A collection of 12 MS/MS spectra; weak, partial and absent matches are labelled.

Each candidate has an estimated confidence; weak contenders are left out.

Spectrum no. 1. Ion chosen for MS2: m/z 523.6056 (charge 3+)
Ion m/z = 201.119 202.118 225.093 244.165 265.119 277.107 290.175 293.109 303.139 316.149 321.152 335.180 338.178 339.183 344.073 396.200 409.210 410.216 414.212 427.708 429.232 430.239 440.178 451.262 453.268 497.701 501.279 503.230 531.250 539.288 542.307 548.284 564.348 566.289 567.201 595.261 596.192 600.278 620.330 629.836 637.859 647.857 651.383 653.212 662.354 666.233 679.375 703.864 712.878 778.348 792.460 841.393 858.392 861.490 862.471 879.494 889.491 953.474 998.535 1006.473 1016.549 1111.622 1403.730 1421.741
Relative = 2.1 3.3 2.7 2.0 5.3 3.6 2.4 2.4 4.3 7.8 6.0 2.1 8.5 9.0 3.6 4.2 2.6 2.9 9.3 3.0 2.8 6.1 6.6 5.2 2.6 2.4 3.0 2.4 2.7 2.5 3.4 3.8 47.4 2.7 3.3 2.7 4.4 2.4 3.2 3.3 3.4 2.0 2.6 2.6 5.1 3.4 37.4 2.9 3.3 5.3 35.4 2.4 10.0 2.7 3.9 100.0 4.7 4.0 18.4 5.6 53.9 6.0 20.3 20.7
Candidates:
#1 FEYLHSLDLIYR (prob. 99%)
Molecular formula: C75H109N17O20
Error: -5.4 ppm
Backbone bonds with an ion: 9 of 11
Specificity: one end was not made by the enzyme
Fragment annotation:
* 316.15 = int. SLD
* 321.15 = y2-NH3
* 338.18 = y2
* 414.21 = int. YLH
* 429.23 = int. SLDL
* 440.18 = b3
* 451.26 = y3
* 503.23 = b8^2
* 564.35 = y4
* 637.86 = y10-H2O^2
* 662.35 = y5-NH3
* 679.38 = y5
* 792.46 = y6
* 861.49 = y7-H2O
* 862.47 = y7-NH3
* 879.49 = y7
* 998.54 = y8-H2O
* 1016.55 = y8
* 1111.62 = y9-H2O
* 1403.73 = y11-H2O
* 1421.74 = y11

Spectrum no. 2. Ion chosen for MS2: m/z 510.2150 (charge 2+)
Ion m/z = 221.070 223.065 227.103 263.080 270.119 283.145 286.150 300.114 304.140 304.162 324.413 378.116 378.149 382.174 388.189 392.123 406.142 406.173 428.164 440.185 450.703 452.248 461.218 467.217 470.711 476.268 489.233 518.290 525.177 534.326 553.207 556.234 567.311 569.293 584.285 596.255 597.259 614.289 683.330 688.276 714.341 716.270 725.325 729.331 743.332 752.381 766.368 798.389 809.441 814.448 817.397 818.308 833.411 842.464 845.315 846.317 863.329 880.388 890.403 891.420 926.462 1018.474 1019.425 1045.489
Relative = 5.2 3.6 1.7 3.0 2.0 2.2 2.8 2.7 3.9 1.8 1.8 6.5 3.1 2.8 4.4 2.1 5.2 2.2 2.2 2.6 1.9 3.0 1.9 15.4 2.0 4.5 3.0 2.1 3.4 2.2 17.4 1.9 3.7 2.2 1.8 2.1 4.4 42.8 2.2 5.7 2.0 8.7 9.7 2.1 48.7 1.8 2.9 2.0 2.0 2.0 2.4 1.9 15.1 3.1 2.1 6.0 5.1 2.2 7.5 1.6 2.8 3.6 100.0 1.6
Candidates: unassigned

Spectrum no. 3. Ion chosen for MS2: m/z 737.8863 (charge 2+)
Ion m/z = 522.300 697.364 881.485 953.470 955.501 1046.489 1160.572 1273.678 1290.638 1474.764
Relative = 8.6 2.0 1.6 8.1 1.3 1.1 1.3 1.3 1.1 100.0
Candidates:
#1 ALNLGYALDYALR with a sodium ion in place of a proton (+21.982 Da); the site is not settled (prob. 40%)
Fragment annotation:
* 522.30 = y4
* 953.47 = b9
* 1046.49 = y9-NH3
* 1290.64 = y11
* 1474.76 = p

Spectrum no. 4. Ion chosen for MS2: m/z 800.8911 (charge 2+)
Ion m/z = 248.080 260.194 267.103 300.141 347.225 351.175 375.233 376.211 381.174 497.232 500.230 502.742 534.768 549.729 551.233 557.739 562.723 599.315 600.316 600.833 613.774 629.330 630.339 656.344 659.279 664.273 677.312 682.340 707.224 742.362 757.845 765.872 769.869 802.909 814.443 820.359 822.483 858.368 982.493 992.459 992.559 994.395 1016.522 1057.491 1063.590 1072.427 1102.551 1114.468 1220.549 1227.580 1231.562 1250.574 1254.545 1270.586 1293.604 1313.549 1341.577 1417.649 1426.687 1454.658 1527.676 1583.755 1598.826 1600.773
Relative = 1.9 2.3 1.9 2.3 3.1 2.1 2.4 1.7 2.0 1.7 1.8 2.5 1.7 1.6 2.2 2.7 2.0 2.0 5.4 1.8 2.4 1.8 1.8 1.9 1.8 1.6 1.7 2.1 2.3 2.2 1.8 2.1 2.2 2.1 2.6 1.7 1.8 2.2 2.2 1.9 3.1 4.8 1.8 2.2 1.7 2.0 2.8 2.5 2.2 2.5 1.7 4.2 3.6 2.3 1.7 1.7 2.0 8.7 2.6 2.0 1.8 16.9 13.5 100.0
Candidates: no reliable match

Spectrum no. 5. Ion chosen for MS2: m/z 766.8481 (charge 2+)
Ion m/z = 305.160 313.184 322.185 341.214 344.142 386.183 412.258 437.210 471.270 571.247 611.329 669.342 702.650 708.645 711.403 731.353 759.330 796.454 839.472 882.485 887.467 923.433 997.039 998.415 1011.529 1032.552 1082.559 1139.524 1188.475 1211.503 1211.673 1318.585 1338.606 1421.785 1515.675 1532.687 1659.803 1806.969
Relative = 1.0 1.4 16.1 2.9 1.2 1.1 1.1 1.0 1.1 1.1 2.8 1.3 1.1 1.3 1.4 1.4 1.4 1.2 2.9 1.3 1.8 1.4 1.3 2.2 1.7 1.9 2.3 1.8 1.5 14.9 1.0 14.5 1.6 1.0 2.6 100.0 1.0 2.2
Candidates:
#1 VDIMENQIMDFR with a sodium ion in place of a proton (+21.982 Da) (unlocalised) (prob. 40%)
Fragment annotation:
* 305.16 = y2-NH3
* 322.19 = y2
* 437.21 = y3
* 923.43 = y7
* 1188.48 = y9-NH3
* 1211.50 = b10
* 1318.59 = y10

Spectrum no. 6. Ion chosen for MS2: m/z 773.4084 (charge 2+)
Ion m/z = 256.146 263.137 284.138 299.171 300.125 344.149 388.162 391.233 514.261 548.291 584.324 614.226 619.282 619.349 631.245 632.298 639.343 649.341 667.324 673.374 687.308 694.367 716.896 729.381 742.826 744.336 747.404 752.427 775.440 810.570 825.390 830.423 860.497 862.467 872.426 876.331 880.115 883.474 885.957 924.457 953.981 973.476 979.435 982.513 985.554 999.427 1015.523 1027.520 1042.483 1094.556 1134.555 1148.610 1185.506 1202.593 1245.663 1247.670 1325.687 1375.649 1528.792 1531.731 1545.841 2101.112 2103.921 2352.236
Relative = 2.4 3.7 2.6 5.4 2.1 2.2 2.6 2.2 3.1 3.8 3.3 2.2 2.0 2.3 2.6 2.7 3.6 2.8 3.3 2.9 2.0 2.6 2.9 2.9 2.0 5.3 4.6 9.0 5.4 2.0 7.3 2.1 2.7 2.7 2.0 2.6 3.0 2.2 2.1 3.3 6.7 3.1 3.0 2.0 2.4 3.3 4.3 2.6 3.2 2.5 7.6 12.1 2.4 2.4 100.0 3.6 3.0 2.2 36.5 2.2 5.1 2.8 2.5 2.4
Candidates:
#1 ANIINC(+57.02)LQDLKPF (prob. 90%)
Molecular formula: C69H112N18O20S
Error: +0.1 ppm
Backbone bonds with an ion: 8 of 12
Specificity: one end was not made by the enzyme
Fragment annotation:
* 263.14 = y2
* 299.17 = b3
* 391.23 = y3
* 619.35 = y5
* 729.38 = y6-H2O
* 747.40 = y6
* 860.50 = y7
* 1042.48 = b9
* 1134.56 = y9
* 1247.67 = y10

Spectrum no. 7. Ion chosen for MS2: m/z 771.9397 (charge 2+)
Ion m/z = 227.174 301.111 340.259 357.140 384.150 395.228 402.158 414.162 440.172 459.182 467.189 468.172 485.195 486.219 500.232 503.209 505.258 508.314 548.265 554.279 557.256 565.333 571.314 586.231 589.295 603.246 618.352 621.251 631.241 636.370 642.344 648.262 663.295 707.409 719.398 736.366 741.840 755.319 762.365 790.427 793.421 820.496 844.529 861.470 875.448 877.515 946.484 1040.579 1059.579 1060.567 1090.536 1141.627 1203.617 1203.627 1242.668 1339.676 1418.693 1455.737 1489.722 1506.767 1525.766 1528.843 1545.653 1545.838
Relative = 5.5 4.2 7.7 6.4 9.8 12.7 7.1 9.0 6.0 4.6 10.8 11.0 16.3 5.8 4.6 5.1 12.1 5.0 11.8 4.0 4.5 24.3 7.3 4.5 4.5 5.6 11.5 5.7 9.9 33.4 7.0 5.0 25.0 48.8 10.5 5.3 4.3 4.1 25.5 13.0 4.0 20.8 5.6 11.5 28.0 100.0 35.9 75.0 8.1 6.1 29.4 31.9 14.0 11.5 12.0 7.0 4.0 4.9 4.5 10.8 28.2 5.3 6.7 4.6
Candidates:
#1 LLLIN(+0.98)NAATLGDVSK (prob. 50%)
#2 LLLINN(+0.98)AATLGDVSK (prob. 40%)
Fragment annotation, assuming the first:
* 227.17 = b2
* 340.26 = b3
* 505.26 = y5
* 618.35 = y6
* 719.40 = y7
* 790.43 = y8
* 861.47 = y9
* 1090.54 = y11
* 1203.62 = y12

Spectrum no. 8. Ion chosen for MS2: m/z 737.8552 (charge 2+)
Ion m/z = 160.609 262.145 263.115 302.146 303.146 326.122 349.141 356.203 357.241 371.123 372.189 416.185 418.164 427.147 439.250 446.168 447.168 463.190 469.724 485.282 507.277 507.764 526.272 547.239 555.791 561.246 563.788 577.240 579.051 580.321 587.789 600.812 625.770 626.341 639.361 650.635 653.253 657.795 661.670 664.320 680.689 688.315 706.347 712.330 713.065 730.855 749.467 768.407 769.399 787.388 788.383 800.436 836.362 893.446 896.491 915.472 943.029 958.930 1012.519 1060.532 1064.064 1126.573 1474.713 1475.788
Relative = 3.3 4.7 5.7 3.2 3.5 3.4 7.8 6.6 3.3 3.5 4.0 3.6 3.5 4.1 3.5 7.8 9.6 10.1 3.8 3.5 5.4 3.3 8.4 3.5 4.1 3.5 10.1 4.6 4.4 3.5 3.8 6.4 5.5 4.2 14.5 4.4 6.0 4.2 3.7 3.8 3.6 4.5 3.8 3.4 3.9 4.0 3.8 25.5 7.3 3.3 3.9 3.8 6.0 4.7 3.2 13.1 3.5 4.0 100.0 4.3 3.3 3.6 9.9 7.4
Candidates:
#1 FGGSNPFEIFFGR (prob. 99%)
Molecular formula: C71H95N17O18
Error: -5.6 ppm
Backbone bonds with an ion: 7 of 12
Specificity: one end was not made by the enzyme
Fragment annotation:
* 446.17 = b5-NH3
* 463.19 = b5
* 526.27 = y4
* 563.79 = y9^2
* 639.36 = y5
* 664.32 = y12^2
* 768.41 = y6
* 836.36 = b8
* 915.47 = y7
* 1012.52 = y8
* 1126.57 = y9
* 1474.71 = p

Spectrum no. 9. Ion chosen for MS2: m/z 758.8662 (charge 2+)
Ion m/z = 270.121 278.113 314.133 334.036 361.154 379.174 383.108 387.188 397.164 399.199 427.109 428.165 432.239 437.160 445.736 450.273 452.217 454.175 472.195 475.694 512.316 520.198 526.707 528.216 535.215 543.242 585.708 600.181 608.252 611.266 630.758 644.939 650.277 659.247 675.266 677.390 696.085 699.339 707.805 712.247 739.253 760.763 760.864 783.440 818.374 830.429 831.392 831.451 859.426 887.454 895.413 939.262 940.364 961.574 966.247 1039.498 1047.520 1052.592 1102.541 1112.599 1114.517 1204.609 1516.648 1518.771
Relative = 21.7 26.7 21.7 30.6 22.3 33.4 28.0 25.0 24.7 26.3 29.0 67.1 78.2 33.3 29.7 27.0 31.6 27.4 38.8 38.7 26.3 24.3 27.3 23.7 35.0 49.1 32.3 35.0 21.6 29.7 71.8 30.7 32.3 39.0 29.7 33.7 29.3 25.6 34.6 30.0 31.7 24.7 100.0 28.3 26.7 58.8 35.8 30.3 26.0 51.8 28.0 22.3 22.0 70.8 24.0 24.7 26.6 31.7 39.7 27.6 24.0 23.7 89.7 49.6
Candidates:
#1 (+26.02)-TGETGASGPPGFVGEK (prob. 40%)
Fragment annotation:
* 314.13 = b3
* 397.16 = b4-H2O
* 432.24 = y4
* 472.20 = b5
* 543.24 = b6
* 830.43 = y8
* 887.45 = y9
* 1102.54 = y12

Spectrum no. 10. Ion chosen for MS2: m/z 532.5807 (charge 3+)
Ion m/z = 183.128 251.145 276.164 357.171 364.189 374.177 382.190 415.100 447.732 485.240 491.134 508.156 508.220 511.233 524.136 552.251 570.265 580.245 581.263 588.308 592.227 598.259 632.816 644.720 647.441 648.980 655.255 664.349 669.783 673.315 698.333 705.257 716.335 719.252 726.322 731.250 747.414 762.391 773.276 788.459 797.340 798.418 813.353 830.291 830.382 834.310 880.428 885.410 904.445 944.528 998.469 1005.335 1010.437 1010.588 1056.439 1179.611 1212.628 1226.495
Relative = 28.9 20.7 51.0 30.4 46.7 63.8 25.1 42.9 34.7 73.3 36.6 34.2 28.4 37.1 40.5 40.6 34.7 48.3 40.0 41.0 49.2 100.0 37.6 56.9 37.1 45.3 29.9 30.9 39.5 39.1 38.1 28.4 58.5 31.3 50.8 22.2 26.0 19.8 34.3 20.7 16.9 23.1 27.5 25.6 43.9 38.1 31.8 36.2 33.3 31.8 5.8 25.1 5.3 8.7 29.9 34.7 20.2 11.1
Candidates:
#1 HLMESPANEMT(-18.01)PTR (prob. 20%)
#2 HLMESPANEMTPT(-18.01)R (prob. 15%)
Fragment annotation, assuming the first:
* 276.16 = y2
* 382.19 = b3
* 511.23 = b4
* 570.27 = y5-NH3
* 580.25 = b5-H2O
* 598.26 = b5
* 698.33 = y6-H2O
* 716.34 = y6
* 813.35 = y7-NH3
* 830.38 = y7
* 998.47 = y9

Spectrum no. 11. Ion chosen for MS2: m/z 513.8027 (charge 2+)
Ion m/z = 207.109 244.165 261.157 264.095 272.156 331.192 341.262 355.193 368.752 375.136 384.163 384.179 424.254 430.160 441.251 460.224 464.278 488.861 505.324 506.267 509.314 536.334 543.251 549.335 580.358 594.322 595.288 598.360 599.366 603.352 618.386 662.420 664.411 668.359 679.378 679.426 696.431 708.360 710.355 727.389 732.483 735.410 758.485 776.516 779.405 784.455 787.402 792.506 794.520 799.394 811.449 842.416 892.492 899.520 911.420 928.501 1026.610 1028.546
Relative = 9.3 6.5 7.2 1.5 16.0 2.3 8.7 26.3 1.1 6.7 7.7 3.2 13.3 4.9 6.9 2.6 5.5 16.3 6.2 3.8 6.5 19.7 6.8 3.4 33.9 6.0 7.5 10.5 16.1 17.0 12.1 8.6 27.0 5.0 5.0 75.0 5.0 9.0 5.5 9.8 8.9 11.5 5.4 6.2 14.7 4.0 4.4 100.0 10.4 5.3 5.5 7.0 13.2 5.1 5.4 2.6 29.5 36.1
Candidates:
#1 SFLVRPT(-18.01)PK (prob. 85%)
Molecular formula: C49H79N13O11
Error: -11.0 ppm
Backbone bonds with an ion: 5 of 8
Fragment annotation:
* 244.17 = y2
* 424.25 = y4
* 580.36 = y5
* 603.35 = b5
* 679.43 = y6
* 792.51 = y7
* 1026.61 = p

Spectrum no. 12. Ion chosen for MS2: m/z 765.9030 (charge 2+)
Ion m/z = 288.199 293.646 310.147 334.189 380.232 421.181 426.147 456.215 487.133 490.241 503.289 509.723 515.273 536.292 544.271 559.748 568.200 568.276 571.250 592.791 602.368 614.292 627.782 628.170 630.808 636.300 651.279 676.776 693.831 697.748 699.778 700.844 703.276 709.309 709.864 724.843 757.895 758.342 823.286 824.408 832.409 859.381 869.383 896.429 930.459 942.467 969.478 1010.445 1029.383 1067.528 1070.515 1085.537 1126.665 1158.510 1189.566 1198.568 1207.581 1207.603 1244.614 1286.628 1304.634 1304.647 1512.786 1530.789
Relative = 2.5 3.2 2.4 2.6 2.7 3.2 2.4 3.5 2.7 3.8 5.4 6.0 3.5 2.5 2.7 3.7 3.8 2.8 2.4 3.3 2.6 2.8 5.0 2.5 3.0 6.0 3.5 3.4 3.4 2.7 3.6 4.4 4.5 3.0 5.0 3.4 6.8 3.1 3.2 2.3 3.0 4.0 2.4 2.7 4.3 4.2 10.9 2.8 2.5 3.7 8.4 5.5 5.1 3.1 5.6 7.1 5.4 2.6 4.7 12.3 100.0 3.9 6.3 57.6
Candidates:
#1 LLPHTHDDVGWLK (prob. 99%)
Molecular formula: C71H107N19O19
Error: -5.0 ppm
Backbone bonds with an ion: 9 of 12
Specificity: one end was not made by the enzyme
Fragment annotation:
* 456.22 = b8-H2O^2
* 503.29 = y4
* 602.37 = y5
* 636.30 = b11^2
* 700.84 = y12-NH3^2
* 703.28 = int. PHTHDD
* 832.41 = y7
* 969.48 = y8
* 1067.53 = b10-H2O
* 1070.52 = y9
* 1085.54 = b10
* 1189.57 = y10-H2O
* 1207.58 = y10
* 1286.63 = y11-H2O
* 1304.63 = y11

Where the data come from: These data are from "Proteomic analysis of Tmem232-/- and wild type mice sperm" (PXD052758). The sample was obtained from Mus musculus. Sperm lysed in 8 M urea with protease inhibitors, sonicated, BCA-quantified, trypsin-digested, TMT-labelled; UPLC coupled to timsTOF Pro; MaxQuant search against UniProt mouse. The protease used was trypsin. The measurements were made on timsTOF Pro. These are deconvoluted peaks, so an ion of higher charge, the precursor included, can appear at its 1+ m/z.